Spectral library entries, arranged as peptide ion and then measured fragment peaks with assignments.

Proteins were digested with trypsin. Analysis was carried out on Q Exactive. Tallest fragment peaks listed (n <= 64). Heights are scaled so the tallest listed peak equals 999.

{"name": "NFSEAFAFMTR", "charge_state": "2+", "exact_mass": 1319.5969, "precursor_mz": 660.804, "x": [92.017,101.072,102.056,104.054,110.072,116.072,120.081,129.103,130.066,130.087,131.071,136.062,136.076,141.103,143.118,147.114,154.077,155.874,157.134,158.094,159.092,169.098,171.078,171.114,175.087,175.119,185.166,186.089,191.119,201.124,210.025,215.141,217.098,229.118,234.124,234.146,242.151,245.094,247.076,262.120,270.973,276.169,285.996,288.984,296.926,301.190,331.142,332.125,407.207,554.273,582.812,625.316,650.284,683.419,751.349,752.336,772.386,843.424,844.415,849.420,864.426,972.464,979.452,1059.495], "i": [52,71,72,41,230,39,849,439,247,52,40,71,258,50,82,176,42,44,77,39,195,48,39,142,39,385,48,52,79,253,396,65,183,250,999,59,44,81,39,338,217,64,193,136,47,147,73,41,74,82,129,290,57,53,246,54,328,415,65,53,79,267,175,888], "ann": ["","","Imm-E","Imm-M","","","Imm-F","","","","","","","","","","","","","y1-17","","","","","","y1","","","","","","","","","a2","","","b2-17","","b2","","y2","","","","","b3-18","b3-17","y3","y4","","y5","","","","","y6","y7","","","","y8","","y9"]}
Confidence: very high

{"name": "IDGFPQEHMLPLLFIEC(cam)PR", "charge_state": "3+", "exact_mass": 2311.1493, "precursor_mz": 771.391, "x": [159.092,171.114,175.120,183.114,183.150,191.118,201.125,210.026,211.146,226.120,229.118,233.165,247.076,261.160,262.120,272.173,276.172,286.141,288.205,294.183,303.118,324.229,385.214,405.217,432.205,561.247,583.237,623.267,633.312,645.743,646.322,647.308,674.333,697.334,736.349,745.386,769.424,811.352,821.402,833.453,877.448,904.418,908.451,924.425,928.506,934.486,940.481,946.489,1018.986,1026.515,1027.516,1031.552,1035.470,1042.546,1047.556,1055.472,1100.055,1134.530,1144.622,1168.552,1177.605,1257.715,1378.703,1388.754], "i": [135,123,284,68,245,71,234,377,260,180,354,74,59,65,70,121,65,360,63,164,64,78,123,174,230,473,75,180,147,100,63,72,588,70,327,69,545,62,999,133,59,293,65,61,66,604,499,64,217,80,135,67,272,209,114,325,73,214,784,467,76,65,75,73], "ann": ["","","y1","","LP-28 internal","","a2","","LP internal","PQ internal","b2","LF-28 internal","","LF internal","","y2","","b3","","","","LPL internal","","","y3","y4","","PQEHM internal","b11^2+","","","","y5","","PQEHML internal","","","","y6","","","","","b8","","y7","y15^2+","","","","","","","","","b9","y18^2+","","y9","b10","","y10","b12","y11"]}
Confidence: very high

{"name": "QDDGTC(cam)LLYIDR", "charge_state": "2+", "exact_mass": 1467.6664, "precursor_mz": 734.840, "x": [129.104,130.088,133.044,136.077,147.114,175.120,181.063,185.166,198.089,210.026,212.023,213.162,216.100,226.085,227.068,230.117,244.096,258.148,276.158,277.968,290.147,341.111,342.100,381.229,389.245,399.117,403.232,432.183,464.148,482.157,489.201,499.184,500.171,514.305,550.730,551.175,554.927,561.605,561.942,562.271,566.297,642.189,650.373,679.383,682.275,716.839,725.839,726.905,759.394,773.287,792.466,820.899,842.935,952.496,982.537,1035.504,1053.550,1081.604,1110.562,1166.692,1194.690,1225.605,1323.753,1340.623], "i": [136,58,51,53,123,539,50,100,137,779,50,151,64,109,52,57,158,101,58,150,254,51,132,49,117,66,337,58,50,189,53,156,182,99,48,195,54,121,117,103,881,199,62,660,51,129,999,54,57,54,485,52,130,534,165,167,124,219,266,48,144,314,68,182], "ann": ["","","Imm-C(cam)","Imm-Y","","y1","","","","","","","a2","b2-18","b2-17","","b2","","","","y2","b3-18","b3-17","","","b4-17","y3","","","","","b5-18","b5-17","","","","","","","","y4","","","y5","","","prec-18^2+","","","b7-17","y6","","","y7","","","y8","","y9","","","y10","","y11"]}
Confidence: very high

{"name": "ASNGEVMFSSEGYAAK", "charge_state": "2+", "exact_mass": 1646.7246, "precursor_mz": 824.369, "x": [129.102,130.087,134.994,147.114,156.011,159.077,160.043,172.072,175.120,176.021,178.054,200.142,210.026,211.011,212.023,212.042,218.151,236.042,249.989,260.043,284.091,289.189,301.116,330.143,370.139,371.122,414.167,424.149,441.175,442.157,452.254,459.187,502.006,509.277,513.234,523.222,541.230,558.253,614.979,638.321,725.355,767.352,812.384,895.418,959.455,1005.987,1090.492,1120.592,1189.568,1318.609,1375.633], "i": [107,33,32,61,31,33,49,57,35,63,341,33,999,28,57,41,46,130,45,40,32,115,176,115,33,46,102,57,43,111,32,119,52,178,58,48,52,59,53,48,183,40,426,47,541,134,811,54,410,41,124], "ann": ["y1-18","y1-17","","y1","","b2","","NG internal","","","","y2-18","","","","","y2","","","","","y3","NGE internal","b4","","","","","b5-18","b5-17","y4","b5","","y5","","","b6-17","b6","","y6","y7","","y8","","y9","","y10","","y11","y12","y13"]}
Confidence: very high